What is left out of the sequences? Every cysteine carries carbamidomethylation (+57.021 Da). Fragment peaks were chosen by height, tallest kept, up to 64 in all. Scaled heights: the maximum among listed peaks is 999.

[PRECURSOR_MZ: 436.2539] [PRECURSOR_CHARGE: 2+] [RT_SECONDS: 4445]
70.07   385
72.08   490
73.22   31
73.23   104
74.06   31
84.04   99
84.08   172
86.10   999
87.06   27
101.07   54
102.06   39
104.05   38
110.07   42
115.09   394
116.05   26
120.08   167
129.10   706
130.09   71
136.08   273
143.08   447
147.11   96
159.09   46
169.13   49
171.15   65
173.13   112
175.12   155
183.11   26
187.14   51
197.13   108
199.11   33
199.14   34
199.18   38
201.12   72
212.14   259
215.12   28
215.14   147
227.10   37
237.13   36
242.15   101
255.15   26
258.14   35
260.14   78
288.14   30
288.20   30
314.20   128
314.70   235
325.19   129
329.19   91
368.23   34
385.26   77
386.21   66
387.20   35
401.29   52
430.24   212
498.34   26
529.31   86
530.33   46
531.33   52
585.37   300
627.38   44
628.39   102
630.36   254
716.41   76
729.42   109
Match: [+43.0058]-VVTVTGPR, 0.90
Modified residues: carbamylation on the N-terminus; Monoisotopic mass: 870.4923 Da; Precursor error: +1.1 ppm; Bonds covered: 6 of 7; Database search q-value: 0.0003; Protein: Large ribosomal subunit protein uL6 (NEMVEDRAFT_v1g242566, A7S3C2); Protein's organism: Nematostella vectensis; Observed mass: 870.493 Da; Residues whose order the peaks leave open: G6-P7
Identified fragments:
70.07  imm. P
72.08  imm. V
74.06  imm. T
115.09  a1
143.08  b1
175.12  y1
242.15  b2
255.15  y2-17
258.14  int(VTG)
325.19  b3-18
329.19  y3
430.24  y4
529.31  y5
630.36  y6
729.42  y7

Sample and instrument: Species: Nematostella vectensis. Proteins were subjected to digestion with trypsin. The fragmentation method was HCD, and the measurements were made on Q Exactive.